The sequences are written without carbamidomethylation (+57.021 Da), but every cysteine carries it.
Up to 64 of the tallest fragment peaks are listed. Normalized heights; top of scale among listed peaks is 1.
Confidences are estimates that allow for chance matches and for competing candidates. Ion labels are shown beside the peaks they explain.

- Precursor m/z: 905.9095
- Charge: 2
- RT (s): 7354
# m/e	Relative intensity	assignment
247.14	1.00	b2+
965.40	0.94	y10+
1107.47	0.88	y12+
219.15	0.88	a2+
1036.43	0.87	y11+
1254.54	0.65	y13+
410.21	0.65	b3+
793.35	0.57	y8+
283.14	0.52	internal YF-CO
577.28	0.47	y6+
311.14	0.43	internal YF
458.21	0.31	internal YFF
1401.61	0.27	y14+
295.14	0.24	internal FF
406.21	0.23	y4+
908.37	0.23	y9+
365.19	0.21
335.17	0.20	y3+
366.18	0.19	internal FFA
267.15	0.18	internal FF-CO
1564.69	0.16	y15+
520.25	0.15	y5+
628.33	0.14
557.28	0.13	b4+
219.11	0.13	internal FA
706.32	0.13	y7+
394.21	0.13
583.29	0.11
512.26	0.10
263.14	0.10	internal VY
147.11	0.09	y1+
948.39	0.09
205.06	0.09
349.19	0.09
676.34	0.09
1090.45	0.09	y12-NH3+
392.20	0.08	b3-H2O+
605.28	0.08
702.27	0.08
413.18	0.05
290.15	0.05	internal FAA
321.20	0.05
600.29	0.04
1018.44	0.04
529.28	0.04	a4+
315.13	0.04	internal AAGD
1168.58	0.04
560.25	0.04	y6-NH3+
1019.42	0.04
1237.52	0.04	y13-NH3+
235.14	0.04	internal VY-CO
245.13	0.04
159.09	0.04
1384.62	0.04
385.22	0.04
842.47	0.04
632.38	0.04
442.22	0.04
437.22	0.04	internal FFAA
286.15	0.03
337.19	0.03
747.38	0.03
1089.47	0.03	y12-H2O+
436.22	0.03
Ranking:
1) FVYFFAAGDSEGNAGMK: 99%
PTMs: none; Formula: C83H115N19O25S; Calculated mass: 1809.8032 Da; Precursor error: +0.7 ppm; Bond coverage: 14 of 16; Source protein: Pyruvate, phosphate dikinase (ppdK, Q6MNT6); Protein's organism: Bdellovibrio bacteriovorus; Neutral mass: 1809.804 Da; Residues whose order the peaks leave open: F1-V2, G15-M16

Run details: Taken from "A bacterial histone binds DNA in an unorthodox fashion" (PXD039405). Protease for the digest: trypsin. The peptide ions were fragmented by HCD.